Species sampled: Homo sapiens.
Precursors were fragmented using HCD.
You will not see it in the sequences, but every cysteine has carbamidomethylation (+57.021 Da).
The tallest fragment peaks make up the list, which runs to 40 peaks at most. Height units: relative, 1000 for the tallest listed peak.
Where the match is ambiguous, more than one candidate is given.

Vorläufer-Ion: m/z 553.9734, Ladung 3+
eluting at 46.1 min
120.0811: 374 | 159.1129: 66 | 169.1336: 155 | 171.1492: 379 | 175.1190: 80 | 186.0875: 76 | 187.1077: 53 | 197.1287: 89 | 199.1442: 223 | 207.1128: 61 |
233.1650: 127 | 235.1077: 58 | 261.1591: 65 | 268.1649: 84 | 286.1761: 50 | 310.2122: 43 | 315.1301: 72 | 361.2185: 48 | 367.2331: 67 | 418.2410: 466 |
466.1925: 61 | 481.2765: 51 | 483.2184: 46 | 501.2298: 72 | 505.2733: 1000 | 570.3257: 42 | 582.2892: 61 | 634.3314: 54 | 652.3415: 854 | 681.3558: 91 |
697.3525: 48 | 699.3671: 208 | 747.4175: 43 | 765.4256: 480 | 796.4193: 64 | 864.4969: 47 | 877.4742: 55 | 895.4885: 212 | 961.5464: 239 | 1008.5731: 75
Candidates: {"VVSVGQEPVLFSGSVR": "very high, 99%"}
Modifications: none; Chemical formula: C74H122N20O23; Intensity explained: 96%; Cleavages seen: 11 of 15; Species: Homo sapiens; Measured neutral mass: 1658.898 Da
Annotated peaks:
- y1, 175.1190
- y3, 361.2185
- y4, 418.2410
- y5, 505.2733
- y6, 652.3415
- y7, 765.4256
- y8, 864.4969
- y9, 961.5464
- y9 2+, 481.2765
- b2, 199.1442
- b3, 286.1761
- b6, 570.3257
- b7, 699.3671
- b8, 796.4193
- b9, 895.4885
- b10, 1008.5731
- y6-H2O, 634.3314
- y7-H2O, 747.4175
- b3-H2O, 268.1649
- b4-H2O, 367.2331
- b7-H2O, 681.3558
- b9-H2O, 877.4742
- a2, 171.1492
- int(VS-CO), 159.1129
- int(PV-CO), 169.1336
- int(GQ), 186.0875
- int(VS), 187.1077
- int(PV), 197.1287
- int(FS-CO), 207.1128
- int(LF-CO), 233.1650
- int(FS), 235.1077
- int(LF), 261.1591
- int(PVL), 310.2122
- int(GQE), 315.1301
- imm. F, 120.0811